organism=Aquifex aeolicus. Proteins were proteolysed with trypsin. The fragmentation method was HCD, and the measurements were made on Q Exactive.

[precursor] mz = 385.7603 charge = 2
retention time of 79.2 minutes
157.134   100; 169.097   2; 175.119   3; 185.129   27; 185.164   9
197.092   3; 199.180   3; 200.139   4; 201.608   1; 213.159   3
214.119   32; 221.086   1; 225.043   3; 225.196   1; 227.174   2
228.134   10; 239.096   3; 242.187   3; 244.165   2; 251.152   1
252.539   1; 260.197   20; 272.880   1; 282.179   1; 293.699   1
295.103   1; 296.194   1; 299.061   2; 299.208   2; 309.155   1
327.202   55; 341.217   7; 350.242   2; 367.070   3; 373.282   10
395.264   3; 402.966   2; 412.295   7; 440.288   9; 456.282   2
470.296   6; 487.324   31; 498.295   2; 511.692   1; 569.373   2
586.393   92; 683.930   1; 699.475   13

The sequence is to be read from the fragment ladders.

Charge 2+ and m/z 385.7603 put the neutral mass of the precursor at 769.506 Da.

y series from the C-terminal end, starting value H2O + H+ (19.018):
y2 260.197: +241.179 = a gap that may be K + L/I (this step gives no order)
y3 373.282: +113.085 = L/I
y4 487.324: +114.042 = N
y5 586.393: +99.069 = V
y6 699.475: +113.082 = L/I
What is left from the last y ion to MH+: 71.04 = A

Putting the steps together: ALVNL<gap 241.179>. This is not a full sequence. L stands for leucine or isoleucine, which have the same mass.

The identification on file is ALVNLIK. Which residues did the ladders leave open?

- IK: calculated 241.179, observed 241.179
The whole peptide comes to 769.506 Da, against 769.506 measured.

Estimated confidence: firm
Annotated peaks: 157.134 (a2); 185.129 (b2); 185.164 (internal LV-CO); 199.180 (internal LI-CO); 200.139 (internal NL-CO); 213.159 (internal LV); 214.119 (internal VN); 227.174 (internal LI); 228.134 (internal NL); 242.187 (y2-H2O); 244.165 (y4++); 260.197 (y2); 293.699 (y5++); 327.202 (internal LVN); 341.217 (internal NLI); 350.242 (y6++); 373.282 (y3); 440.288 (internal LVNL); 470.296 (y4-NH3); 487.324 (y4); 586.393 (y5); 699.475 (y6)